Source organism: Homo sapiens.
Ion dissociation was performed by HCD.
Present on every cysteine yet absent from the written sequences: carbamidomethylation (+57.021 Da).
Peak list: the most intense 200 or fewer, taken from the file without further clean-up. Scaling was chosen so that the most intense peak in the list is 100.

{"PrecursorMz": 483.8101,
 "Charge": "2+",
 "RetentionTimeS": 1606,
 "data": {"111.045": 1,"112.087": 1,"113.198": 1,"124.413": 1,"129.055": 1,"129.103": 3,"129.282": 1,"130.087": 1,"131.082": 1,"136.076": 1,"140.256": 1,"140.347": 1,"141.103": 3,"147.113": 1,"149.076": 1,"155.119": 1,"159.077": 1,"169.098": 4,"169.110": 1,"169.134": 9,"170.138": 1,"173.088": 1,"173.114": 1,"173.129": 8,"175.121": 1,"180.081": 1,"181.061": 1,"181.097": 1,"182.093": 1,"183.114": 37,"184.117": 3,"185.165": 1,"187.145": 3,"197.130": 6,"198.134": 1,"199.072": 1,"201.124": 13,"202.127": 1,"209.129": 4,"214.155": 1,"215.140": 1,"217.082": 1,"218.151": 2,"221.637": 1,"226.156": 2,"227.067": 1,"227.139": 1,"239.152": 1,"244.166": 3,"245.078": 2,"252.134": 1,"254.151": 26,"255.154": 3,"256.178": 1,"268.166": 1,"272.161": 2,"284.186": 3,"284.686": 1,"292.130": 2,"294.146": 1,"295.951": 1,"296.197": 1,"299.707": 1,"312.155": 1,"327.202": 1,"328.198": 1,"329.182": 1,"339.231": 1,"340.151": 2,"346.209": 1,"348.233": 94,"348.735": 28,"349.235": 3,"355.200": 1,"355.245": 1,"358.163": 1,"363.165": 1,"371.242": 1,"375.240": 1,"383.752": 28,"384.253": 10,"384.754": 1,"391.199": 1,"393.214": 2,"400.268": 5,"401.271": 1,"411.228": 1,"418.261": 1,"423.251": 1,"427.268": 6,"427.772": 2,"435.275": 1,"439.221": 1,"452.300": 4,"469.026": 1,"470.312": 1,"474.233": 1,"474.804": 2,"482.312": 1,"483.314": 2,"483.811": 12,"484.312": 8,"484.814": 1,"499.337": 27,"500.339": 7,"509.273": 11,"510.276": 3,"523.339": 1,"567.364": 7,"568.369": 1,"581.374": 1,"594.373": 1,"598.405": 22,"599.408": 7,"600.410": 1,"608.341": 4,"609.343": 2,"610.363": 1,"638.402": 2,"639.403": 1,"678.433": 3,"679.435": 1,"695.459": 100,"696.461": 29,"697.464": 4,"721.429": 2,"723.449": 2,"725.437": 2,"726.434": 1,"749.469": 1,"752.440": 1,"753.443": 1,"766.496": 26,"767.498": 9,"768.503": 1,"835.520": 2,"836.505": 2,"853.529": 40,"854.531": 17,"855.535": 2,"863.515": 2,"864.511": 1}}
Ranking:
1. ISAPVVRPK - near certain
Modified residues: none; Calculated mass: 965.6022 Da; Precursor mass error: +3.6 ppm; Intensity explained: 87%; Bond coverage: 8 of 8; Protein: Protein Mdm4 (MDM4, O15151); Protein positions: 366-374
Fragment assignments: {"112.09": "immonium R-NH3", "129.10": "y1-H2O", "130.09": "y1-NH3", "131.08": "int. SA-CO", "141.10": "int. AP-CO", "147.11": "y1", "159.08": "int. SA", "169.10": "int. AP", "169.13": "int. PV-CO", "170.14": "int. PV-CO isotope", "173.13": "a2", "183.11": "b2-H2O", "184.12": "b2-H2O isotope", "197.13": "int. PV", "198.13": "int. PV isotope", "201.12": "b2", "202.13": "b2 isotope", "226.16": "y2-H2O", "227.14": "y2-NH3", "244.17": "y2", "254.15": "b3-H2O", "255.15": "b3-H2O isotope", "256.18": "int. VR", "268.17": "int. APV", "272.16": "b3", "296.20": "int. PVV", "299.71": "y5++", "348.23": "y6++", "348.74": "y6++ isotope", "349.24": "y6++ 2nd isotope", "355.20": "int. SAPV", "355.25": "int. VVR", "375.24": "y7-NH3++", "383.75": "y7++", "384.25": "y7++ isotope", "384.75": "y7++ 2nd isotope", "400.27": "y3", "401.27": "y3 isotope", "418.26": "y8-H2O++", "427.27": "y8++", "427.77": "y8++ isotope", "452.30": "int. PVVR", "474.80": "parent-H2O++", "483.81": "parent++", "484.31": "parent++ isotope", "484.81": "parent++ 2nd isotope", "499.34": "y4", "500.34": "y4 isotope", "581.37": "y5-NH3", "598.41": "y5", "599.41": "y5 isotope", "600.41": "y5 2nd isotope", "678.43": "y6-NH3", "679.44": "y6-NH3 isotope", "695.46": "y6", "696.46": "y6 isotope", "697.46": "y6 2nd isotope", "723.45": "b7", "749.47": "y7-NH3", "766.50": "y7", "767.50": "y7 isotope", "768.50": "y7 2nd isotope", "835.52": "y8-H2O", "836.51": "y8-NH3", "853.53": "y8", "854.53": "y8 isotope", "855.54": "y8 2nd isotope"}